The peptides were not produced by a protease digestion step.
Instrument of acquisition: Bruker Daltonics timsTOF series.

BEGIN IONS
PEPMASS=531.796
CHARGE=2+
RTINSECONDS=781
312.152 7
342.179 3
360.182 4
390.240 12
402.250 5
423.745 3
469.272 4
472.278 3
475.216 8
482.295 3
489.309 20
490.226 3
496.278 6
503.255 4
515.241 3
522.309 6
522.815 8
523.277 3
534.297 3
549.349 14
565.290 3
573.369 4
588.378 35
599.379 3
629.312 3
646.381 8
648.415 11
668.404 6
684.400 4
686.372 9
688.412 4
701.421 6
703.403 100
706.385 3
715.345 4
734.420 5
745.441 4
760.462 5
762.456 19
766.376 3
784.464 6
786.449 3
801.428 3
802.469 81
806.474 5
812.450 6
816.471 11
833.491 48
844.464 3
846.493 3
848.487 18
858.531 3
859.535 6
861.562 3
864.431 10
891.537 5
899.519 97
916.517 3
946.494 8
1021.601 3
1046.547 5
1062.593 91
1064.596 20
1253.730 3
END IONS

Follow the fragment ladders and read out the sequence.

The precursor has m/z 531.796 and charge 2+, which gives a neutral mass of 1061.577 Da.

y series, reading in from the C-terminus, initial value water plus a proton (19.018):
y(n) 390.240: +371.222 = a gap of unknown composition
y(n) 489.309: +99.069 = V
y(n) 588.378: +99.069 = V
y(n) 703.403: +115.025 = D
y(n) 802.469: +99.066 = V
y(n) 899.519: +97.050 = P
From: last y ion; to: whole peptide (MH+); difference: 163.07 = Y

b ions: N-terminus first, starting mass one proton (1.007):
b(n) 360.182: +359.175 = a gap of unknown composition
b(n) 475.216: +115.034 = D
b(n) 801.428: +326.212 = a gap of unknown composition
Interval from the last b ion to the full peptide (MH+ less H2O): 243.15 = maybe R + S; order not shown

b 801.428 plus y 390.240 differs from the neutral mass plus two protons by 128.08 = K

What the steps support is YPVDVVK<gap 243.15>; they leave the rest open.

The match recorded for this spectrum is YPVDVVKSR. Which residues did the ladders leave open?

The gap of 243.15 is SR, calculated 243.133.
Peptide mass: 1061.587 Da (calculated).

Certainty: firm, 99%
Peak assignments:
| m/z | ion |
|---|---|
| 703.403 | y6 |
| 899.519 | y8 |
| 1062.593 | parent |
| 802.469 | y7 |
| 588.378 | y5 |
| 489.309 | y4 |
| 390.240 | y3 |
| 686.372 | y6-NH3 |
| 475.216 | b4 |
| 312.152 | int PVD |
| 784.464 | y7-H2O |
| 360.182 | b3 |
| 472.278 | y4-NH3 |
| 342.179 | b3-H2O |
| 523.277 | parent-NH3++ |
| 801.428 | b7 |
Likely also present: TEANVVRKF (2+), giving b5 515.241, y4 549.349, y5 648.415, y6 762.456, y7 833.491